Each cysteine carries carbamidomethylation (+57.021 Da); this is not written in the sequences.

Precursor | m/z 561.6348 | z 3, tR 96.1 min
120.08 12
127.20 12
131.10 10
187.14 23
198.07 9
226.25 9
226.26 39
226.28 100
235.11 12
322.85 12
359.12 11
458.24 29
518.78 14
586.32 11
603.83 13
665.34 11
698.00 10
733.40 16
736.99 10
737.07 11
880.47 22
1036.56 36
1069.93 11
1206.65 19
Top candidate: LTDFGLGVFFKPGER
Est. probability: 90%
Lower-ranked matches: none found
PTMs: none; Calculated mass: 1681.8828 Da; Error: -0.1 ppm; Cleavages seen: 6 of 14; Taxon: Chlamydomonas reinhardtii
Explained peaks: imm(F) 120.08, a_2 187.14, y_4 458.24, y_9(2+) 518.78, y_5 586.32, y_11(2+) 603.83, y_6 733.40, y_7 880.47, y_9 1036.56, y_11 1206.65

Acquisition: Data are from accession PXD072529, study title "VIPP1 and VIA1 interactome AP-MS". Species in the dataset: Synechocystis sp. PCC 6803 and Chlamydomonas reinhardtii. Sample details: extract: co-immunoprecipitation eluate, in-gel trypsin digest. Proteolytic enzyme: trypsin. Fragmentation was carried out by HCD.